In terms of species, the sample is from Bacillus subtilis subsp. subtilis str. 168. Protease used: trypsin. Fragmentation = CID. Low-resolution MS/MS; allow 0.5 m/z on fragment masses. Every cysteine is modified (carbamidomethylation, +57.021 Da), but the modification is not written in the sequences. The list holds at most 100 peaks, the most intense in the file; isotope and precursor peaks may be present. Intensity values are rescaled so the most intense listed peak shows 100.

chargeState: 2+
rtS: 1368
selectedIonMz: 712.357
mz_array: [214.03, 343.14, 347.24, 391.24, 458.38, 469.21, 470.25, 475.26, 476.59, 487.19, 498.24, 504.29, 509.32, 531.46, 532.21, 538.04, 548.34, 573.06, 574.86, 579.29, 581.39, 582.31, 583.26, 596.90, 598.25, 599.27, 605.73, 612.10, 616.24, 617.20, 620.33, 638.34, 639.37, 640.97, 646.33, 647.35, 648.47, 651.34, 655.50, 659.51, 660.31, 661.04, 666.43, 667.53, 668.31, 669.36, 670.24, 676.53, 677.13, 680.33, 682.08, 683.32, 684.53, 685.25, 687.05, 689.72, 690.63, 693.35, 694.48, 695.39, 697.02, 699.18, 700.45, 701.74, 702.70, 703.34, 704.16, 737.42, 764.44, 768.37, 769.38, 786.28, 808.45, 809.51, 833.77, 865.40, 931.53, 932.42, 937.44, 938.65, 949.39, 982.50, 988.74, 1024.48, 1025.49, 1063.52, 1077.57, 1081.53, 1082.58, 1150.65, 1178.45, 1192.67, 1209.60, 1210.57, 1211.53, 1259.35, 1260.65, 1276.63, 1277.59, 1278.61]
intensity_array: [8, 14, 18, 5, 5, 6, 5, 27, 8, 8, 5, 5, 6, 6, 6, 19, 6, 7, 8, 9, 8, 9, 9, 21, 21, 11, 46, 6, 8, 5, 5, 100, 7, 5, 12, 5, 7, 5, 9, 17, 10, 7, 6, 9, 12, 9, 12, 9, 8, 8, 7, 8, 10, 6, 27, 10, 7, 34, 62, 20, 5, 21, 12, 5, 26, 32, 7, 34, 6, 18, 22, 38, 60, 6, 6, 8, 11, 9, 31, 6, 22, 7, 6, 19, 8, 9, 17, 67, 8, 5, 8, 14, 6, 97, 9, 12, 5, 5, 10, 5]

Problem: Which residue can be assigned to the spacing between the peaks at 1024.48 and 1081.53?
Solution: A residue mass of 57.02, that of glycine (G), matches the observed gap of 57.05.

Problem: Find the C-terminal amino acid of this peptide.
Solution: K, lysine.

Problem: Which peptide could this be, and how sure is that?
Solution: NVEGSEAVYQTVK
Certainty: 99%

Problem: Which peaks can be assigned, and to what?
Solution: 214.03 (b2), 343.14 (b3), 347.24 (y3), 475.26 (y4), 487.19 (b5), 596.90 (y11-H2O++), 598.25 (b6-H2O), 599.27 (b6-H2O isotope), 605.73 (y11++), 616.24 (b6), 620.33 (y5-H2O), 638.34 (y5), 639.37 (y5 isotope), 655.50 (y12++), 670.24 (b7-NH3), 703.34 (precursor-H2O++), 737.42 (y6), 768.37 (b8-H2O), 769.38 (b8-NH3), 786.28 (b8), 808.45 (y7), 809.51 (y7 isotope), 937.44 (y8), 949.39 (b9), 1024.48 (y9), 1025.49 (y9 isotope), 1063.52 (y10-H2O), 1077.57 (b10), 1081.53 (y10), 1082.58 (y10 isotope), 1178.45 (b11), 1210.57 (y11), 1211.53 (y11 isotope), 1277.59 (b12), 1278.61 (b12 isotope)